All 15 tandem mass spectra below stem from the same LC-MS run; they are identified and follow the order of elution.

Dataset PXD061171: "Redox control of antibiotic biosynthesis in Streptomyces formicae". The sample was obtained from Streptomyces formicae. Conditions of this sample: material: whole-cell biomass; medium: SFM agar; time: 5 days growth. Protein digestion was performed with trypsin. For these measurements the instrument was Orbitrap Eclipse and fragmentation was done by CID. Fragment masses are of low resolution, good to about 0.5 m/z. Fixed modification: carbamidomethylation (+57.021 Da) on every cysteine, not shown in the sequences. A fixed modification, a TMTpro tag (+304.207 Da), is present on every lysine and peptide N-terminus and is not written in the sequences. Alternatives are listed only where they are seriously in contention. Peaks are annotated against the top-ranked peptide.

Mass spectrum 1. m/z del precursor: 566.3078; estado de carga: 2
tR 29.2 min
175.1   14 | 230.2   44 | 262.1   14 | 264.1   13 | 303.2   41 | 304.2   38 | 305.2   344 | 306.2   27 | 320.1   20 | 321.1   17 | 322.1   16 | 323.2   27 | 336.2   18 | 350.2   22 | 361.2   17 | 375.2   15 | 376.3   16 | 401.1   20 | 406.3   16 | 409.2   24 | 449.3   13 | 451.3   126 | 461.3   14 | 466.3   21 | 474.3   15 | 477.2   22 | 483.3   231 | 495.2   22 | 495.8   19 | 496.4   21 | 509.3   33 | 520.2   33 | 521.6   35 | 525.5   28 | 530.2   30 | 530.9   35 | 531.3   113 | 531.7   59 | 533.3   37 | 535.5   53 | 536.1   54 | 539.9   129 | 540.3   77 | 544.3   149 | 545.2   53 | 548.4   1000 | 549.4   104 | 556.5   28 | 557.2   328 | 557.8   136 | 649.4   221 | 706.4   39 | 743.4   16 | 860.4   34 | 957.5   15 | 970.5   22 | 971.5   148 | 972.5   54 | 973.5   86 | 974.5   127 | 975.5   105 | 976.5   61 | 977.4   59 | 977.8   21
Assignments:
y5: 483.3
b3 +GSA: 520.2
b4 +E: 649.4
b5 +G: 706.4
b7 +PG: 860.4
b8 +P: 957.5
y4-NH3: 409.2
y5-NH3: 466.3
precursor-H2O²⁺: 557.2
Call: GSAEGPGPR
Posterior probability: 99%
Not ruled out: none in contention
Calculated monoisotopic mass: 1130.6005 Da
Organism: Streptomyces formicae
Precursor neutral mass: 1130.601 Da
Order taken from the database: G1-A3, P6-G7

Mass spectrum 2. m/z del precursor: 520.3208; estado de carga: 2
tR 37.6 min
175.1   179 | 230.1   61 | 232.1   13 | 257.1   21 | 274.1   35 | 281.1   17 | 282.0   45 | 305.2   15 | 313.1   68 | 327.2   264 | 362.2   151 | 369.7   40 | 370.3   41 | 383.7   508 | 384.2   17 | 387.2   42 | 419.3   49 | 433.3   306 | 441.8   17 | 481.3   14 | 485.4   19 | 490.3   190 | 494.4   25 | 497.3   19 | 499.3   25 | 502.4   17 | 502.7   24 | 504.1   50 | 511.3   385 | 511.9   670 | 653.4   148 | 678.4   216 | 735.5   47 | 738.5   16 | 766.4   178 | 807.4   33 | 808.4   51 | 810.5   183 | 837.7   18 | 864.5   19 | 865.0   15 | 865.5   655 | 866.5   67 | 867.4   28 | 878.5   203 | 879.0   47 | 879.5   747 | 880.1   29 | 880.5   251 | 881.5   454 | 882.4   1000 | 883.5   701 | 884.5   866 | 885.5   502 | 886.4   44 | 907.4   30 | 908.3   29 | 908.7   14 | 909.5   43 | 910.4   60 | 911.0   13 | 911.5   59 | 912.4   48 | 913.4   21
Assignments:
y1 +R: 175.1
y2 +V: 274.1
y3 +L: 387.2
y6 +PGH: 678.4
b1 +G: 362.2
b4 +PGH: 653.4
b4²⁺: 327.2
b5 +L: 766.4
b5²⁺: 383.7
b6 +V: 865.5
b6²⁺: 433.3
y2-NH3: 257.1
y3-NH3: 370.3
b3-NH3: 499.3
precursor-H2O²⁺: 511.3
b6+i: 866.5
Call: GPGHLVR
Posterior probability: 95%
Not ruled out: none in contention
Calculated monoisotopic mass: 1038.6259 Da
Organism: Streptomyces formicae
Precursor neutral mass: 1038.627 Da
Order taken from the database: P2-H4

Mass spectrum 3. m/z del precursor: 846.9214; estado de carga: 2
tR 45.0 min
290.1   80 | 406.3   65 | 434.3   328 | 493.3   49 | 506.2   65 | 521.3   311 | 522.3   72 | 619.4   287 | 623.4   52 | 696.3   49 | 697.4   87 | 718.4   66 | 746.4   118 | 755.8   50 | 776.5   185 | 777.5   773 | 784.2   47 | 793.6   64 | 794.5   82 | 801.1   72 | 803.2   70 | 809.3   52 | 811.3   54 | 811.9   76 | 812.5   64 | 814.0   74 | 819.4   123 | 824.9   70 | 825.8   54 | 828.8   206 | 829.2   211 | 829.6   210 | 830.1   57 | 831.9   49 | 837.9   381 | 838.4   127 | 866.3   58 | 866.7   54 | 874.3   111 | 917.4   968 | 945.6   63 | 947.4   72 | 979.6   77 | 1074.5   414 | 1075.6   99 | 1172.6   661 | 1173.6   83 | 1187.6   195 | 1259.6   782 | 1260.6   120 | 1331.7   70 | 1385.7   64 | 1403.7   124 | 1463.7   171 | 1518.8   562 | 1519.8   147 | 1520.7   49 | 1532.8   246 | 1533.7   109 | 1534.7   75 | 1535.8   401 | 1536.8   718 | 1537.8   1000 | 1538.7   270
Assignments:
y2 +DR: 290.1
y4 +SE: 506.2
y5 +L: 619.4
y7 +AE: 819.4
y8 +Q: 947.4
y10 +GA: 1075.6
y11 +P: 1172.6
y12 +S: 1259.6
b1 +E: 434.3
b2 +S: 521.3
b5 +PGA: 746.4
b6 +Q: 874.3
b7 +A: 945.6
b8 +E: 1074.5
b9 +L: 1187.6
b11 +SE: 1403.7
b12 +D: 1518.8
b11-H2O: 1385.7
a1: 406.3
a2: 493.3
a5: 718.4
precursor-H2O²⁺: 837.9
b2+i: 522.3
y11+i: 1173.6
y12+i: 1260.6
b12+i: 1519.8
Call: ESPGAQAELSEDR
Posterior probability: 99%
Not ruled out: none in contention
Calculated monoisotopic mass: 1691.8287 Da
Organism: Streptomyces formicae
Precursor neutral mass: 1691.828 Da
Order taken from the database: G4-A5, S10-E11

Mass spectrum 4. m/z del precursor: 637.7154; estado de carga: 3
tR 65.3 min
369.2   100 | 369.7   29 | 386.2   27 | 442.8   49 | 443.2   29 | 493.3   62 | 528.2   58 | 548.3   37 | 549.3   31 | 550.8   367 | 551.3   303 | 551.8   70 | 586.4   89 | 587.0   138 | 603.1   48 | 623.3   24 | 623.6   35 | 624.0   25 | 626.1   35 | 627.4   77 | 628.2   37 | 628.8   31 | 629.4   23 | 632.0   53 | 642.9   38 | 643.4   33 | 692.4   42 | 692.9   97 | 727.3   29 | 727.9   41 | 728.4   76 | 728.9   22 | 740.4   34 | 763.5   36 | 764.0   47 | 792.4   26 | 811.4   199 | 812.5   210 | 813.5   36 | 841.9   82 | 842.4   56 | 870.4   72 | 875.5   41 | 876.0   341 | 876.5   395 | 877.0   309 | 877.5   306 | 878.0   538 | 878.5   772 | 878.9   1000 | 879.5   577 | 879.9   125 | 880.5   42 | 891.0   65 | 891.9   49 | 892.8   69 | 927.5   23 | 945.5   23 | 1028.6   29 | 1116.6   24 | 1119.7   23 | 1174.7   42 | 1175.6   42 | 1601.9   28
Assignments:
y4: 386.2
y6 +AA: 528.2
y7 +V: 627.4
y8 +I: 740.4
y9 +A: 811.4
y12 +FTD: 1174.7
b2²⁺ +KF: 442.8
b4²⁺ +TD: 550.8
b5²⁺ +A: 586.4
b6²⁺ +I: 642.9
b7²⁺ +V: 692.9
b8²⁺ +A: 727.9
b9²⁺ +A: 763.5
y4-NH3 or b1²⁺: 369.2
y7+i: 628.2
Call: KFTDAIVAAGGPR
Posterior probability: 90%
Not ruled out: none in contention
Calculated monoisotopic mass: 1910.1235 Da
Organism: Streptomyces formicae
Precursor neutral mass: 1910.124 Da
Order taken from the database: T3-D4, G10-R13

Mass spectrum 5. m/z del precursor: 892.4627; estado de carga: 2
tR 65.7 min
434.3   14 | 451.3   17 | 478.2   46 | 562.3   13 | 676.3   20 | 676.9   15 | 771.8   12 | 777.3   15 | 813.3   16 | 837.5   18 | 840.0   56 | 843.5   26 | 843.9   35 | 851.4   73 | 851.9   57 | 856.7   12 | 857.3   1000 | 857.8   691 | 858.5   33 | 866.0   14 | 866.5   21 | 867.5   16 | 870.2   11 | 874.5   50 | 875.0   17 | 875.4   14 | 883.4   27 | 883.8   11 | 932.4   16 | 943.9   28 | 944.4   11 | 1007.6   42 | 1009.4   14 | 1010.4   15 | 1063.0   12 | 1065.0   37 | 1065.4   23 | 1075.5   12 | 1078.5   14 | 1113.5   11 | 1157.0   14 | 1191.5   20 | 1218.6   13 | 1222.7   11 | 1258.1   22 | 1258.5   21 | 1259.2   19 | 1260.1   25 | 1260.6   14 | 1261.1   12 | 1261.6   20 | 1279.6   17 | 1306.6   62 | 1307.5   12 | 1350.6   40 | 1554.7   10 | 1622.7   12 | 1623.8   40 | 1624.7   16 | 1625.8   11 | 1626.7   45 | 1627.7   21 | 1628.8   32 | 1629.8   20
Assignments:
y4: 478.2
y13: 1350.6
b7: 1007.6
b10 +ALD: 1306.6
precursor-H2O²⁺: 883.4
b10+i: 1307.5
Call: EAGFQAVALDSESR
Posterior probability: 90%
Not ruled out: none in contention
Calculated monoisotopic mass: 1782.9073 Da
Organism: Streptomyces formicae
Precursor neutral mass: 1782.911 Da
Order taken from the database: A2-V7, A8-D10, S11-R14

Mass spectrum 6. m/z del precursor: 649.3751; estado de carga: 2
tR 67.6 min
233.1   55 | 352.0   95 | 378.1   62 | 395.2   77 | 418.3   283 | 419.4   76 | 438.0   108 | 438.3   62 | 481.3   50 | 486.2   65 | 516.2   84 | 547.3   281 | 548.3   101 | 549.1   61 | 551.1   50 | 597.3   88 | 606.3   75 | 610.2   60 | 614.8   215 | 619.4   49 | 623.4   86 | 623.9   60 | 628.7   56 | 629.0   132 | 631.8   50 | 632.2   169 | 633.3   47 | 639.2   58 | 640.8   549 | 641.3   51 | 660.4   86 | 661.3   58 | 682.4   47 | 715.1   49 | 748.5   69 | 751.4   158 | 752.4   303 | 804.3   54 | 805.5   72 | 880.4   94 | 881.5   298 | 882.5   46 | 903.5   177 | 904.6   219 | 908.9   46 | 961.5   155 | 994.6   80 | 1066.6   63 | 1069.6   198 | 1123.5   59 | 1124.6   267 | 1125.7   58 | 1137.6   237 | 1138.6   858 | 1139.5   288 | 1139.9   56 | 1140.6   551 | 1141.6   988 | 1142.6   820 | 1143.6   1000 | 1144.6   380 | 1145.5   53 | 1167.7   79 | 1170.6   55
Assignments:
y3 +GYR: 395.2
y7: 751.4
y8 +E: 880.4
b1 +L: 418.3
b2 +E: 547.3
b3 +I: 660.4
b5 +SG: 804.3
b6 +V: 903.5
b8 +GY: 1123.5
y3-NH3: 378.1
a3: 632.2
precursor-H2O²⁺: 640.8
b1+i: 419.4
b2+i: 548.3
Call: LEISGVGYR
Posterior probability: 90%
Not ruled out: none in contention
Calculated monoisotopic mass: 1296.7362 Da
Organism: Streptomyces formicae
Precursor neutral mass: 1296.736 Da
Order taken from the database: S4-G5, G7-Y8

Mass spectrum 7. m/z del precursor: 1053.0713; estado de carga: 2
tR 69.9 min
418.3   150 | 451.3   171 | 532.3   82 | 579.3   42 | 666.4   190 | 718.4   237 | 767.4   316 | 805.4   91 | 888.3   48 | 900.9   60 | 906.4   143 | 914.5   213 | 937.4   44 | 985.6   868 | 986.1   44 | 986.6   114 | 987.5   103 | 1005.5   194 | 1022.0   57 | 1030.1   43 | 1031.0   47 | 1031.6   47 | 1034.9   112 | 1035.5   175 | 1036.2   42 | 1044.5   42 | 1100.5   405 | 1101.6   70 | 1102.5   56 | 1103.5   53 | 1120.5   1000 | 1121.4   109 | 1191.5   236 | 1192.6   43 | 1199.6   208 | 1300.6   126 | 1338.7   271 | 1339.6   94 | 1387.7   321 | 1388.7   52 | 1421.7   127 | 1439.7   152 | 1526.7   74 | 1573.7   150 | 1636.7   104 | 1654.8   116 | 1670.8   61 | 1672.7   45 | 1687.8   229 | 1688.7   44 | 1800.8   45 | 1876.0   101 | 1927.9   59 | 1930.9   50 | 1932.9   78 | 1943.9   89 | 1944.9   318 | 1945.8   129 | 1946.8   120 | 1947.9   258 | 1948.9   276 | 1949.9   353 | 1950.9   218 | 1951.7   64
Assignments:
y1 +K: 451.3
y2 +Q: 579.3
y3 +S: 666.4
y4 +T: 767.4
y5 +F: 914.5
y6 +A: 985.6
y7 +D: 1100.5
y8 +V: 1199.6
y9 +T: 1300.6
y10 +S: 1387.7
y12 +GE: 1573.7
y13 +N: 1687.8
b1 +L: 418.3
b2 +N: 532.3
b4 +GE: 718.4
b5 +S: 805.4
b6 +T: 906.4
b7 +V: 1005.5
b8 +D: 1120.5
b9 +A: 1191.5
b10 +F: 1338.7
b11 +T: 1439.7
b12 +S: 1526.7
b13 +Q: 1654.8
y13-NH3: 1670.8
b6-H2O: 888.3
b11-H2O: 1421.7
b13-H2O: 1636.7
y7+i: 1101.6
b8+i: 1121.4
b9+i: 1192.6
b10+i: 1339.6
y10+i: 1388.7
y13+i: 1688.7
Call: LNGESTVDAFTSQK
Posterior probability: 99%
Not ruled out: none in contention
Calculated monoisotopic mass: 2104.1297 Da
Organism: Streptomyces formicae
Precursor neutral mass: 2104.128 Da
Order taken from the database: G3-E4

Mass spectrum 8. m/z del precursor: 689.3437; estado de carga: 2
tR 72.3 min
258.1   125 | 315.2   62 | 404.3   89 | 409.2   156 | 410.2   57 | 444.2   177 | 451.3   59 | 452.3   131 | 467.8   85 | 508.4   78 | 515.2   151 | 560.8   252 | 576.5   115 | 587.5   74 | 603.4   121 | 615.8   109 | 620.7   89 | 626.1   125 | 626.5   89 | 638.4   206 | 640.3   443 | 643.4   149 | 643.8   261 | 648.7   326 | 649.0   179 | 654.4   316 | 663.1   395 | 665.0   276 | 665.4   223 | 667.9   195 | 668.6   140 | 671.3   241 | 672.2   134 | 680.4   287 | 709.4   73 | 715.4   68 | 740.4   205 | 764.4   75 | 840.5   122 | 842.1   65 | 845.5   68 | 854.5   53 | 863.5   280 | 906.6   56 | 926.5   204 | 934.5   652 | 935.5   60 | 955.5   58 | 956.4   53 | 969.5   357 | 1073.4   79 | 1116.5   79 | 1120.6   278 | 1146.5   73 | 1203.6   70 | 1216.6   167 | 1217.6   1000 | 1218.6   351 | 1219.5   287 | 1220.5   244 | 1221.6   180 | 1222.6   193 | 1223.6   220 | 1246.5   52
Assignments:
y3 +FSR: 409.2
y6 +AME: 740.4
y8 +GE: 926.5
b1 +F: 452.3
b3 +GE: 638.4
b4 +A: 709.4
b5 +M: 840.5
b6 +E: 969.5
b7 +F: 1116.5
b8 +S: 1203.6
precursor-H2O²⁺: 680.4
y3+i: 410.2
Call: FGEAMEFSR
Posterior probability: 90%
Not ruled out: none in contention
Calculated monoisotopic mass: 1376.6719 Da
Organism: Streptomyces formicae
Precursor neutral mass: 1376.673 Da
Order taken from the database: G2-E3

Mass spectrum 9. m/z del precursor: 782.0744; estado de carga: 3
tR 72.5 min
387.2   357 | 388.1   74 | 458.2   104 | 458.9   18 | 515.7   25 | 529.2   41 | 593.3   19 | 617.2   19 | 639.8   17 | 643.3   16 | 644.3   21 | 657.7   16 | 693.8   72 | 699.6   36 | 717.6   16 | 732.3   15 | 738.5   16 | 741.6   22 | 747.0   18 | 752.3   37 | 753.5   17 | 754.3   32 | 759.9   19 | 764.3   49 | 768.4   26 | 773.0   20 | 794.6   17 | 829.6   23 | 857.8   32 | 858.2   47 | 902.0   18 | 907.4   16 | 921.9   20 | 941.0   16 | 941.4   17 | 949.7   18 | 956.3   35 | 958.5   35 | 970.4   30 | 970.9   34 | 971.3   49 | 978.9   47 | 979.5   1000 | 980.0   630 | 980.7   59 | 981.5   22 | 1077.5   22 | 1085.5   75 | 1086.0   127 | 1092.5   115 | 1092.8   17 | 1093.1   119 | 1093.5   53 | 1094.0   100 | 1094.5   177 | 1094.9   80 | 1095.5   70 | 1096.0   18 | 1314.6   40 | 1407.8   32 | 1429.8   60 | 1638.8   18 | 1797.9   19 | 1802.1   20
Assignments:
y3 +PDR: 387.2
y7²⁺: 458.2
y8²⁺ +D: 515.7
y11²⁺ +NLE: 693.8
y16²⁺: 956.3
b5: 829.6
b6 +E: 958.5
b9 +NLE: 1314.6
b10 +D: 1429.8
b12²⁺ +RE: 858.2
b14²⁺ +QD: 979.5
b16²⁺ +PD: 1086.0
b2-NH3: 529.2
b14-H2O²⁺: 970.4
y3+i: 388.1
Call: QLAVIENLEDREQDPDR
Posterior probability: 99%
Not ruled out: none in contention
Calculated monoisotopic mass: 2343.1991 Da
Organism: Streptomyces formicae
Precursor neutral mass: 2343.201 Da
Order taken from the database: L2-I5, N7-E9, R11-E12, Q13-D14, P15-D16

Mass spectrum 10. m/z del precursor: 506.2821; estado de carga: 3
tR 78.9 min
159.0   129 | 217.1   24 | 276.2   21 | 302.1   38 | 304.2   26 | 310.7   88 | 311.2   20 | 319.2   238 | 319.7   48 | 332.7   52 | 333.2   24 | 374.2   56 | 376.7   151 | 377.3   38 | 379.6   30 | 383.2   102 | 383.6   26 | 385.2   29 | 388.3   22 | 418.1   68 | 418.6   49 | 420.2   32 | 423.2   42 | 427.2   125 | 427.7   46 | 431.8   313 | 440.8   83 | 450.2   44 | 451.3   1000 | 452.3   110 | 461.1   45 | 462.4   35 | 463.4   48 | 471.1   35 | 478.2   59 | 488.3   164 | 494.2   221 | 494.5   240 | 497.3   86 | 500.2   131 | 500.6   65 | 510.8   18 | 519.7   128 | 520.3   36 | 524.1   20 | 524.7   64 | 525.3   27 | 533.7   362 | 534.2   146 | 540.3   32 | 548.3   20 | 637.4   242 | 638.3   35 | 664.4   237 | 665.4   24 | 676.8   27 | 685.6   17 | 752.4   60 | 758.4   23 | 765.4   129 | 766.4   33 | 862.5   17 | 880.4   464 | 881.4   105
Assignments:
y1 +K: 451.3
y2 +W: 637.4
y2²⁺: 319.2
y3 +D: 752.4
y3²⁺: 376.7
y4²⁺ +T: 427.2
b3 +DLM: 664.4
b4 +T: 765.4
b4²⁺: 383.2
b5 +D: 880.4
b5²⁺: 440.8
b6²⁺ +W: 533.7
b5-H2O: 862.5
b5-H2O²⁺: 431.8
imm W: 159.0
y1+i: 452.3
y2+i: 638.3
b3+i: 665.4
b4+i: 766.4
b5+i: 881.4
Call: DLMTDWK
Posterior probability: 99%
Not ruled out: none in contention
Calculated monoisotopic mass: 1515.8252 Da
Organism: Streptomyces formicae
Precursor neutral mass: 1515.824 Da
Order taken from the database: D1-M3

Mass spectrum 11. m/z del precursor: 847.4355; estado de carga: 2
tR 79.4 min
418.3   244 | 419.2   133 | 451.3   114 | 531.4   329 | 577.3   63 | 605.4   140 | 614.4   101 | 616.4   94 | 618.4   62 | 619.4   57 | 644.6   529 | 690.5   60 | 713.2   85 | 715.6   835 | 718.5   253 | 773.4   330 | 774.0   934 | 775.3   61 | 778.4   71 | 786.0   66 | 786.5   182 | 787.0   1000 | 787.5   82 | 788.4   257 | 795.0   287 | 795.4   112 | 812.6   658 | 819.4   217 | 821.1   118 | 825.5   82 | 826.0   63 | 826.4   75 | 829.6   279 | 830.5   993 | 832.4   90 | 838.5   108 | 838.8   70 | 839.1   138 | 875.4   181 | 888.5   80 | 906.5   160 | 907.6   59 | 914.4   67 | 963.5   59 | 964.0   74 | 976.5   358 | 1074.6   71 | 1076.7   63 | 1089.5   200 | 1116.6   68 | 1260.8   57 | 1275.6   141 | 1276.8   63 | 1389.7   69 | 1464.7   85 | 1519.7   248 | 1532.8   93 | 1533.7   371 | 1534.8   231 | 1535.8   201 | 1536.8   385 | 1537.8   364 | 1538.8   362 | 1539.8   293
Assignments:
y7: 788.4
y8 +S: 875.4
y9 +T: 976.5
y10 +L: 1089.5
y11 +W: 1275.6
b1 +N: 419.2
b2 +W: 605.4
b3 +L: 718.5
b4 +T: 819.4
b5 +S: 906.5
b7 +PA: 1074.6
b11: 1519.7
b5-H2O: 888.5
a2: 577.3
a3: 690.5
precursor-H2O²⁺: 838.5
b5+i: 907.6
y11+i: 1276.8
Call: NWLTSPASGWDR
Posterior probability: 90%
Not ruled out: none in contention
Calculated monoisotopic mass: 1692.8545 Da
Organism: Streptomyces formicae
Precursor neutral mass: 1692.856 Da
Order taken from the database: P6-A7, S8-D11

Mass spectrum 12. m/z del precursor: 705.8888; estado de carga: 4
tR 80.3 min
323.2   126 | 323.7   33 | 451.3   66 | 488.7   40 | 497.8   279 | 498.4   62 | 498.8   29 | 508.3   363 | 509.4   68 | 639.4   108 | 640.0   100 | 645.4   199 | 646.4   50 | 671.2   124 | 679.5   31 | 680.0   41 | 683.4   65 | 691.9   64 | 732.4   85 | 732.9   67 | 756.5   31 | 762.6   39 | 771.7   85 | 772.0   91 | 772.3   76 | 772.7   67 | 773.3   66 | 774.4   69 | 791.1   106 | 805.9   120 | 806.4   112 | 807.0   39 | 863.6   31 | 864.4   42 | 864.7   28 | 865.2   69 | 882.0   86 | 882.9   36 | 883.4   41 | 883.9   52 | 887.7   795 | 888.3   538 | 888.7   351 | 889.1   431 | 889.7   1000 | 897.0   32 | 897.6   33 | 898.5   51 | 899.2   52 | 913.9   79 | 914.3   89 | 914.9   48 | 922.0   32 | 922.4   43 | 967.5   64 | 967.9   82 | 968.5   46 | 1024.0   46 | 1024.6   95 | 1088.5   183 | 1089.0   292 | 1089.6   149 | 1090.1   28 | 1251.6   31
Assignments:
y1 +K: 451.3
y2 +G: 508.3
y3 +H: 645.4
y3²⁺: 323.2
y4 +E: 774.4
y8²⁺: 679.5
y9²⁺ +W: 772.3
y12²⁺ +PGE: 914.3
b4²⁺: 497.8
b7²⁺ +PGE: 639.4
b8²⁺ +W: 732.4
b9²⁺ +F: 806.4
b11²⁺ +YC: 967.9
b12²⁺ +L: 1024.0
b13²⁺ +E: 1089.0
b14³⁺ +H: 772.0
b15³⁺ +G: 791.1
y4-H2O: 756.5
b10²⁺ or y5: 887.7
y2+i: 509.4
y3+i: 646.4
Call: TVGKPGEWFYCLEHGK
Posterior probability: 99%
Not ruled out: none in contention
Calculated monoisotopic mass: 2819.5250 Da
Organism: Streptomyces formicae
Precursor neutral mass: 2819.526 Da
Order taken from the database: T1-K4, P5-E7, Y10-C11

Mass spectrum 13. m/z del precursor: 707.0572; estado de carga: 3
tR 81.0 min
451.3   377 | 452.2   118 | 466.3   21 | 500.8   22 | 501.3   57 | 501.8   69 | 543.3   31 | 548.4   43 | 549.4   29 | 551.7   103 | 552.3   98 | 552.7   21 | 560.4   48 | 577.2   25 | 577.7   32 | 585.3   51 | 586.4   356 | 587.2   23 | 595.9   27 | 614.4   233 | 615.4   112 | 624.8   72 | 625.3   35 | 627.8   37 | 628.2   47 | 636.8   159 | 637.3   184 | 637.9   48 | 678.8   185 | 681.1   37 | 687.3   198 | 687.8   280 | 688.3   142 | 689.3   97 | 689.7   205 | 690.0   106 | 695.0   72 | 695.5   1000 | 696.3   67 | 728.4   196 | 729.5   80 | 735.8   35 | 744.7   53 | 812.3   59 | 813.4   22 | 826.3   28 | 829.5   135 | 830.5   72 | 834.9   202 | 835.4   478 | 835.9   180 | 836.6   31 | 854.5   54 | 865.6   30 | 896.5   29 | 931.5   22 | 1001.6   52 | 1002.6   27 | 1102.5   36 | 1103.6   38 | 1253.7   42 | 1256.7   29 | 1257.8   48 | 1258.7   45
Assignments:
y1 +K: 451.3
y2 +Y: 614.4
y3 +N: 728.4
y4 +T: 829.5
b5: 854.5
b6 +F: 1001.6
b7 +T: 1102.5
b7²⁺: 551.7
b12²⁺: 835.4
b8-H2O²⁺: 586.4
b9-H2O²⁺: 636.8
b10-H2O²⁺: 687.3
y1+i: 452.2
y2+i: 615.4
y3+i: 729.5
y4+i: 830.5
b6+i: 1002.6
Call: ALTTYFTSTTNYK
Posterior probability: 90%
Not ruled out: none in contention
Calculated monoisotopic mass: 2118.1494 Da
Organism: Streptomyces formicae
Precursor neutral mass: 2118.150 Da
Order taken from the database: A1-Y5, S8-T9

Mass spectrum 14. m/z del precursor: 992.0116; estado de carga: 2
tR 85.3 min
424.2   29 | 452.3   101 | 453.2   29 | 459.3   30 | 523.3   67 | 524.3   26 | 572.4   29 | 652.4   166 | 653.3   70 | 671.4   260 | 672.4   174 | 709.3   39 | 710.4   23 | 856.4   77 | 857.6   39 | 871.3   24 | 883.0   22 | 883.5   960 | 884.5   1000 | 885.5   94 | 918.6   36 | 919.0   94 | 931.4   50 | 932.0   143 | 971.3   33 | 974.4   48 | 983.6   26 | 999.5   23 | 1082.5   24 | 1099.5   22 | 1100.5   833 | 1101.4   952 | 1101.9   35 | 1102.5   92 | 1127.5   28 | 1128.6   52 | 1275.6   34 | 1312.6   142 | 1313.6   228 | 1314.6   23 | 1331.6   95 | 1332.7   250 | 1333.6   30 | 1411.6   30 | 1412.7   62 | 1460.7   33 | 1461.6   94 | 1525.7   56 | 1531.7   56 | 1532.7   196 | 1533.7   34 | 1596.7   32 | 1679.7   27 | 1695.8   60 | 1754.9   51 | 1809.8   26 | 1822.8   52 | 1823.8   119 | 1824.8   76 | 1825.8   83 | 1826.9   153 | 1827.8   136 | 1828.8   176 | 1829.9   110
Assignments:
y5: 459.3
y6 +L: 572.4
y7 +V: 671.4
y9 +PD: 883.5
y11 +ED: 1127.5
y13 +GF: 1331.6
y14 +E: 1460.7
y15 +A: 1531.7
b1 +F: 452.3
b2 +A: 523.3
b3 +E: 652.4
b4 +G: 709.3
b5 +F: 856.4
b7 +ED: 1100.5
b9 +PD: 1312.6
b10 +V: 1411.6
y13-H2O: 1313.6
b7-H2O: 1082.5
a1: 424.2
b1+i: 453.2
b2+i: 524.3
b4+i: 710.4
b5+i: 857.6
Call: FAEGFEDPDVLAVGGR
Posterior probability: 99%
Not ruled out: none in contention
Calculated monoisotopic mass: 1982.0070 Da
Organism: Streptomyces formicae
Precursor neutral mass: 1982.009 Da
Order taken from the database: E6-D7, P8-D9, A12-R16

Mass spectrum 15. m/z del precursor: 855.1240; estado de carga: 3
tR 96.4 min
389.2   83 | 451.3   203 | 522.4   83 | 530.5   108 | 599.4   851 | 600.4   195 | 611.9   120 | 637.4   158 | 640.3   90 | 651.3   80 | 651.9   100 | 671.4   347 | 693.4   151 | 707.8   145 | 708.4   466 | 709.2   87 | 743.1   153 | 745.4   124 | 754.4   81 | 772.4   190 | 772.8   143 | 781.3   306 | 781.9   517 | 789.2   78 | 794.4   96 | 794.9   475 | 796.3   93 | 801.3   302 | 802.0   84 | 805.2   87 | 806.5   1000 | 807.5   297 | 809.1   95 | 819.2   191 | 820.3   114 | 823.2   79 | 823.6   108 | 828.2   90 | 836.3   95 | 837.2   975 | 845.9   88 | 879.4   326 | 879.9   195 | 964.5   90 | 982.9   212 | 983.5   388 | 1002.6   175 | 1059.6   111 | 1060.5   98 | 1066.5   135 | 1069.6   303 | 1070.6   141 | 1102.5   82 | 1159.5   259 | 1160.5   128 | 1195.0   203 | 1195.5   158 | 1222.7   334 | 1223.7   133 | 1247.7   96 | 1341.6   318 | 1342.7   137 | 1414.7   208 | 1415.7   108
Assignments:
y5: 599.4
y9: 1102.5
y12 +PAA: 1341.6
y12²⁺: 671.4
y14²⁺ +GY: 781.3
y16²⁺ +PV: 879.4
b4: 693.4
b5 +I: 806.5
b7 +PV: 1002.6
b8 +G: 1059.6
b9 +Y: 1222.7
b13²⁺: 789.2
b16²⁺ +CEV: 983.5
b20²⁺: 1195.0
y14-H2O²⁺: 772.4
b10-H2O²⁺: 651.3
y5+i: 600.4
b5+i: 807.5
b9+i: 1223.7
y12+i: 1342.7
Call: AFAVIPVGYPAADCEVPDLVR
Posterior probability: 90%
Not ruled out: none in contention
Calculated monoisotopic mass: 2562.3477 Da
Organism: Streptomyces formicae
Precursor neutral mass: 2562.350 Da
Order taken from the database: A1-V4, P6-V7, P10-A12, C14-V16, P17-V20